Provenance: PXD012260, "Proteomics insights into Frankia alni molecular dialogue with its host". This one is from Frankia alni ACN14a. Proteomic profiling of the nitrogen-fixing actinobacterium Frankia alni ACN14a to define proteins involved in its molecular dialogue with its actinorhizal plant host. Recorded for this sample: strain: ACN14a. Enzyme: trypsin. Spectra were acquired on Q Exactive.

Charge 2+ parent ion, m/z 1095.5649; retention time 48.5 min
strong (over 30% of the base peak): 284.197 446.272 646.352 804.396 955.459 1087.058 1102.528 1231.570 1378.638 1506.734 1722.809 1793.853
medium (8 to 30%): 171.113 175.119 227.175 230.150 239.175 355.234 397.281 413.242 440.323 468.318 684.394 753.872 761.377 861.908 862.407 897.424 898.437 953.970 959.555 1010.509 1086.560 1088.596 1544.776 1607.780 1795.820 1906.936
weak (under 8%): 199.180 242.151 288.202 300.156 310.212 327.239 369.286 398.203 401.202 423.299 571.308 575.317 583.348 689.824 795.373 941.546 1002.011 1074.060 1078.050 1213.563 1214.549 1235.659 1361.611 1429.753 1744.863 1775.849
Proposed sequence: GILLADTKFEFGHDAEGTLR (firm)
Theoretical neutral mass: 2189.1117 Da
Mass error: +1.6 ppm
Bonds covered: 17 of 19
From protein: Phosphoribosylaminoimidazole-succinocarboxamide synthase (purC, Q0RB96)
Protein positions: 202-221
Annotation: 1378.638 = y12, 284.197 = b3, 646.352 = y6, 1102.528 = y10, 1231.570 = y11, 955.459 = y9, 804.396 = y14^2, 1793.853 = y16, 1722.809 = y15, 446.272 = y4, 1087.058 = prec-NH3^2, 1506.734 = y13, 1607.780 = y14, 898.437 = y8, 171.113 = b2, 1086.560 = prec-H2O^2, 175.119 = y1, 953.970 = y17^2, 761.377 = y7, 1010.509 = y18^2, 397.281 = b4, 897.424 = y16^2, 959.555 = b9, 1088.596 = b10, 862.407 = y15^2 M+1, 684.394 = b7, 468.318 = b5, 861.908 = y15^2, 1906.936 = y17, 1544.776 = b14, 440.323 = a5, 753.872 = y13^2, 227.175 = int(IL), 413.242 = int(LLAD), 230.150 = int(TK), 941.546 = b9-H2O, 369.286 = a4, 575.317 = y5, 199.180 = int(IL-CO), 401.202 = int(LADT), 583.348 = b6, 1213.563 = y11-H2O, 689.824 = y12^2, 1235.659 = b11, 1744.863 = b16, 300.156 = int(LAD), 1429.753 = b13, 288.202 = y2, 1775.849 = y16-H2O, 1361.611 = y12-NH3, 1214.549 = y11-NH3